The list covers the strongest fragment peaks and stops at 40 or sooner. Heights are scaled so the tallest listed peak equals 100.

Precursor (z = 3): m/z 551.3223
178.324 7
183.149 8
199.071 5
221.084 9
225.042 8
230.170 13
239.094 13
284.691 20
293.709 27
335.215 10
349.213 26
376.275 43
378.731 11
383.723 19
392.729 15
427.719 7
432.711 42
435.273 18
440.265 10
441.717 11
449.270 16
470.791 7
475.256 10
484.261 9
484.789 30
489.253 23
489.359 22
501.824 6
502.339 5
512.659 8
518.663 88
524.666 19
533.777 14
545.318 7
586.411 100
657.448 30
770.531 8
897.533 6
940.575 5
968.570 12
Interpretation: [TMT6plex]-RLS[Phospho]ESLAPIK[TMT6plex] - near certain
Modifications: a TMT 6/10/11-plex tag on the N-terminus, phosphorylation on S3 and a TMT 6/10/11-plex tag on K10; Chemical formula: C65[13C]8H129N16[15N]2O22P; Monoisotopic mass: 1650.9476 Da; Mass error: -1.5 ppm; Share of listed intensity explained: 74%; Protein's organism: Mus musculus; Precursor neutral mass: 1650.945 Da; Order not fixed by the main ion series: R1-S5
Peak labels:
  230.170 intact tag
  284.691 b3-H3PO4(2+)
  293.709 y3(2+)
  349.213 b4-H3PO4(2+)
  376.275 y1
  392.729 b5-H3PO4(2+)
  432.711 b5-H2O(2+)
  441.717 b5(2+)
  449.270 b6-H3PO4(2+)
  484.789 b7-H3PO4(2+)
  489.253 b6-H2O(2+)
  489.359 y2
  518.663 p-H3PO4(3+)
  533.777 b7(2+)
  545.318 p-H2O(3+)
  586.411 y3
  657.448 y4
  770.531 y5
  897.533 b6-H3PO4
  968.570 b7-H3PO4

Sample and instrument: The sample is from Mus musculus. Sample conditions: strain: C57BL/6J; material: quadriceps muscle; extract: TiO2 phosphopeptide enrichment (acetyl-lysine flow-through); sex: female; mixed groups: young, aged, aged + Corylin, pooled reference. Digested with trypsin. The instrument in this experiment was Orbitrap Fusion Lumos.